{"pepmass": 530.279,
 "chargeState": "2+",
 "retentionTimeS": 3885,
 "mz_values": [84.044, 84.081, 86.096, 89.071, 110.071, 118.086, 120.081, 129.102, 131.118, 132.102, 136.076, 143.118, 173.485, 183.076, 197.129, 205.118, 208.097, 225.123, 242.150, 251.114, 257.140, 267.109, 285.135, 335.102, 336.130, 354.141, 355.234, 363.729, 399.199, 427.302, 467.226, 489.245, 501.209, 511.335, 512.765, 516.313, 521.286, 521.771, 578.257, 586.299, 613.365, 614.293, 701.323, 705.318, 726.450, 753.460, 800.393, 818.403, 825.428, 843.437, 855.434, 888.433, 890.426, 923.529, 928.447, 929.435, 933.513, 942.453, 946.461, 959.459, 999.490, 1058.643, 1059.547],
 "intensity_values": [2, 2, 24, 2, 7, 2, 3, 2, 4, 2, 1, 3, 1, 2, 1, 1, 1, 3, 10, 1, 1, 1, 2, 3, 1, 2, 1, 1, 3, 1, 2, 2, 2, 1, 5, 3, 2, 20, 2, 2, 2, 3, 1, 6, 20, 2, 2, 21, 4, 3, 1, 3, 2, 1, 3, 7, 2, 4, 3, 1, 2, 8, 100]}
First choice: IQLSEHFSV
Confidence: 99%
Not ruled out: none
PTMs: none
Molecular formula: C48H74N12O15
Theoretical neutral mass: 1058.5397 Da
Share of listed intensity explained: 61%
Bonds covered: 6 of 8
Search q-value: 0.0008
Source protein: Myomesin-2 (MYOM2, P54296)
Location: 1385-1393
Organism: Homo sapiens
Residues the ladder does not order: S4-E5, H6-F7
Matched peaks: 118.09 -> y1; 205.12 -> y2; 489.25 -> y4; 705.32 -> y6; 818.40 -> y7; 946.46 -> y8; 242.15 -> b2; 355.23 -> b3; 855.43 -> b7; 800.39 -> y7-H2O; 928.45 -> y8-H2O; 929.44 -> y8-NH3; 225.12 -> b2-NH3; 1059.55 -> precursor; 336.13 -> internal SEH-H2O; 354.14 -> internal SEH; 467.23 -> internal LSEH; 501.21 -> internal SEHF; 84.04 -> imm E-H2O; 86.10 -> imm L/I; 110.07 -> imm H; 120.08 -> imm F

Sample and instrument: This one is from Homo sapiens. Sample details: run type: fraction series; strain: SK-N-MC expressing HLA-A*02:01; material: cells; health: Ewing sarcoma; treatment: untreated; extract: HLA class I peptides (bb7.2 immunoprecipitation); fraction: 2. No protease was added before measurement. Recorded on Orbitrap Fusion.